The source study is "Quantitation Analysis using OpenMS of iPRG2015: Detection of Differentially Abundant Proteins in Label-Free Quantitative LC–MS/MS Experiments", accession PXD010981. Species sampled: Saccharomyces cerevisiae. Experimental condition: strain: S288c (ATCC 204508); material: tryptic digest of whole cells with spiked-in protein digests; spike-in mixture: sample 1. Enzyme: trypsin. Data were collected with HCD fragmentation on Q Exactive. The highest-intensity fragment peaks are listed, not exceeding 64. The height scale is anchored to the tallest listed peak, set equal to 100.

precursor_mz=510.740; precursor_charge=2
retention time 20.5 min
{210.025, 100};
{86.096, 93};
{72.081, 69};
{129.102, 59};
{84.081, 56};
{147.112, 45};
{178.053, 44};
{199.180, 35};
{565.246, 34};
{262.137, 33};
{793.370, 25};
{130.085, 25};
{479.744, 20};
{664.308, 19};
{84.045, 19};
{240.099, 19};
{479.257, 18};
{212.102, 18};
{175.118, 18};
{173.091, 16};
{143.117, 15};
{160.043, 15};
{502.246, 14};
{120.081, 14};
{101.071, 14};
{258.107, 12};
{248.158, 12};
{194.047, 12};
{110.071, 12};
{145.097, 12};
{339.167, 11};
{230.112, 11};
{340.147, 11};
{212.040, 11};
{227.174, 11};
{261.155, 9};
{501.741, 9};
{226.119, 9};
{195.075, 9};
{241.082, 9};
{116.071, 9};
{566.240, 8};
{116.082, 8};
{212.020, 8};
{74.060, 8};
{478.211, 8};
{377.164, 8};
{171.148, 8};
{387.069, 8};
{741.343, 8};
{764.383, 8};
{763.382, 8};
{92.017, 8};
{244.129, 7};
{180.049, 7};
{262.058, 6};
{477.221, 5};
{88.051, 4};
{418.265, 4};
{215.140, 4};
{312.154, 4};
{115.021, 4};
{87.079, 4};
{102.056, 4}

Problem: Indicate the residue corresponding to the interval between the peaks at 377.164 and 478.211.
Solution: The observed gap, 101.047, agrees with the residue mass of threonine (T), 101.048.

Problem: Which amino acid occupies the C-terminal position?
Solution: Lysine [K].

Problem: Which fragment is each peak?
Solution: 72.081 V immonium | 74.060 T immonium | 84.045 E-H2O immonium | 84.081 K-NH3 immonium | 101.071 a1 | 102.056 E immonium | 129.102 y1-H2O | 130.085 y1-NH3 | 147.112 y1 | 230.112 a2 | 240.099 b2-H2O | 241.082 b2-NH3 | 244.129 y2-H2O | 258.107 b2 | 262.137 y2 | 339.167 b3-H2O | 340.147 b3-NH3 | 377.164 y3 | 478.211 y4 | 501.741 prec-H2O^2 | 565.246 y5 | 664.308 y6 | 741.343 b7-H2O | 763.382 y7

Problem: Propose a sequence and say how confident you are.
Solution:
1. QEVVSTDDK (very strong, 99%)

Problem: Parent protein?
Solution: Orotate phosphoribosyltransferase 1 (URA5, P13298), residues 165 to 173.

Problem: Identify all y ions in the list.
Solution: y1, y2, y3, y4, y5, y6 and y7.